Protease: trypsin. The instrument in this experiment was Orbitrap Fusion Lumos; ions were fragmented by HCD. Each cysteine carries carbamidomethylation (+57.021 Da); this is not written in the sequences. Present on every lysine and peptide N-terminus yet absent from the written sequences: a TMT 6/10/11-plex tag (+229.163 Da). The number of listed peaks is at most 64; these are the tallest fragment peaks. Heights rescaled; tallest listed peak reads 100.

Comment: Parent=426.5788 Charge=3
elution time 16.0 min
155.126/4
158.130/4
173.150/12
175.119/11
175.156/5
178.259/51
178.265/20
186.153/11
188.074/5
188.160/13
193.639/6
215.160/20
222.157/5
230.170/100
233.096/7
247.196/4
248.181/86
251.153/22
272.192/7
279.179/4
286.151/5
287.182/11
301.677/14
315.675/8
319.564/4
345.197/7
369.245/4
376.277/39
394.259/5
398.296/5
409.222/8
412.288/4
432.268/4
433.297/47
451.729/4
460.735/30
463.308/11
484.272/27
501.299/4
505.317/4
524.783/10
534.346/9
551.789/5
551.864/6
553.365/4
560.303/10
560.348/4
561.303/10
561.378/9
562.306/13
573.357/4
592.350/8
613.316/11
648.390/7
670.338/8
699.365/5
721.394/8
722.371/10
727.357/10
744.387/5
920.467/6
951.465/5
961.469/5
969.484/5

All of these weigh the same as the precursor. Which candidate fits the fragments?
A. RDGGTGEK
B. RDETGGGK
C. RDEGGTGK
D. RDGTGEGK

C
b and y ions that find a matching peak: 6 for A, 8 for B, 10 for C and 6 for D.

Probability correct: 99%
Fragment annotation:
- 376.28: y1
- 433.30: y2
- 534.35: y3
- 648.39: y5
- 193.64: b1²⁺
- 501.30: b2
- 251.15: b2²⁺
- 315.68: b3²⁺
- 744.39: b5
- 451.73: b7²⁺
- 573.36: y4-H2O
- 287.18: y4-H2O²⁺
- 484.27: b2-NH3
- 613.32: b3-NH3
- 670.34: b4-NH3
- 727.36: b5-NH3
- 230.17: intact tag